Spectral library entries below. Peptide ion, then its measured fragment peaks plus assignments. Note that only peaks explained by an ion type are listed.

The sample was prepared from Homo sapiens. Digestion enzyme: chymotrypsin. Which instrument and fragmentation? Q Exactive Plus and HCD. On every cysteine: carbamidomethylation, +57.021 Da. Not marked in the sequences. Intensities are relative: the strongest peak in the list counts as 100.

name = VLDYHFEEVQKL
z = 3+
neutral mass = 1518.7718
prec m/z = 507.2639
peak	m/z	Relative intensity	Annotation
1	101.071	25	Imm-Q
2	102.055	20	Imm-E
3	110.072	39	Imm-H
4	120.081	50	Imm-F
5	132.102	45	y1
6	136.075	36	Imm-Y
7	185.165	100	a2
8	213.159	22	b2
9	260.196	48	y2
10	370.245	10	y3-H2O
11	371.230	9	y3-NH3
12	416.155	31	int(DYH)
13	515.273	34	y8²⁺
14	596.801	14	y9²⁺
15	654.317	28	y10²⁺
16	710.862	20	y11²⁺
17	745.410	12	y6
18	892.479	19	y7
Assignment confidence: 0.99